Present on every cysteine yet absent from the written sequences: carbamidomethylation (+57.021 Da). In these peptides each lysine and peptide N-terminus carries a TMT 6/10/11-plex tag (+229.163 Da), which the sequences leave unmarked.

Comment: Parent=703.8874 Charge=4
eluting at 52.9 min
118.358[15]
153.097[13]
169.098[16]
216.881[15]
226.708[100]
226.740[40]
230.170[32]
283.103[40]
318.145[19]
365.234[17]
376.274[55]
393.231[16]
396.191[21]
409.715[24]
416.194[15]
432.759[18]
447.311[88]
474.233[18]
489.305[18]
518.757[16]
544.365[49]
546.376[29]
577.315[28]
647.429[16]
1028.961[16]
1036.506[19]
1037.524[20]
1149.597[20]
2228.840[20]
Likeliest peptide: YPSTGTEAILM[Oxidation]GILVEGTSTVAK - good, 90%
Modifications: oxidation on M11
Chemical formula: C119[13C]8H212N26[15N]2O40S
Precursor error: -5.0 ppm
Order not fixed by the main ion series: P2-S3, T4-A8, L10-S19
Annotation:
tag ion 230.170
internal LM[Oxidation]G 318.145
a1 365.234
y1 376.274
b1 393.231
y2 447.311
y3 546.376
b3 577.315
y4 647.429
b8 1036.506
b8 iso1 1037.524
b9 1149.597

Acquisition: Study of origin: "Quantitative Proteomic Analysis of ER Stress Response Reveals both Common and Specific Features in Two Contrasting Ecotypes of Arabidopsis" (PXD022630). Derived from Arabidopsis thaliana. Experimental condition: material: whole seedlings. The proteins had been digested by trypsin. Fragmentation by HCD; spectra measured on Q Exactive.